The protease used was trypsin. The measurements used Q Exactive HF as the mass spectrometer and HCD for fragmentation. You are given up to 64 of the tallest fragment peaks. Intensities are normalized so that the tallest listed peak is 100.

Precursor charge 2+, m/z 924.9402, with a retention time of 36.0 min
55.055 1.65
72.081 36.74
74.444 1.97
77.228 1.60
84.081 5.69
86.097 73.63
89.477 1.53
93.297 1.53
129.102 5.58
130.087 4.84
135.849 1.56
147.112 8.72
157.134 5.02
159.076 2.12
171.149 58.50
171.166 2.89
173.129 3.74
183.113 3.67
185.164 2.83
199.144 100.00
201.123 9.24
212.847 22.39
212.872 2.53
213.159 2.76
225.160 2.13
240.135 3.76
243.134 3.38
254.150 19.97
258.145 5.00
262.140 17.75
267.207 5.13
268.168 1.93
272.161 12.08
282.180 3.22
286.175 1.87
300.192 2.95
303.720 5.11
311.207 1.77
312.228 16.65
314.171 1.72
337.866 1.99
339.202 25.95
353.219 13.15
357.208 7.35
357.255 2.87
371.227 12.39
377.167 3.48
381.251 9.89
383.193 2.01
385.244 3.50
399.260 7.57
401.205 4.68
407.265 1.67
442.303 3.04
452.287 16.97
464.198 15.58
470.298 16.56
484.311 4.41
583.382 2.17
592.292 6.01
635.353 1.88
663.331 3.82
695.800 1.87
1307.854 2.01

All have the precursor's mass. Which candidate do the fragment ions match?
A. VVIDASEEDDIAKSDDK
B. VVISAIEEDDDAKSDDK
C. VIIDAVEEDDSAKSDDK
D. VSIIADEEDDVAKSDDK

B fits best. b and y ions matched in the spectrum: 8 for A, 11 for B, 7 for C and 8 for D.

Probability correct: 99%
Identified fragments: V immonium 72.081 | K-NH3 immonium 84.081 | L/I immonium 86.097 | y1-H2O 129.102 | y1-NH3 130.087 | y1 147.112 | int SA 159.076 | a2 171.149 | int IS-CO 173.129 | int IS-H2O 183.113 | int VI-CO 185.164 | b2 199.144 | int IS 201.123 | int VI 213.159 | int IE 243.134 | int ISA-H2O 254.150 | y2 262.140 | int ISA 272.161 | int VIS-H2O 282.180 | int VIS 300.192 | b3 312.228 | int AIE 314.171 | int VISA 371.227 | y3 377.167 | b4-H2O 381.251 | int ISAI 385.244 | b4 399.260 | int SAIE 401.205 | a5 442.303 | b5-H2O 452.287 | y4 464.198 | b5 470.298 | b6 583.382 | y5 592.292 | y6 663.331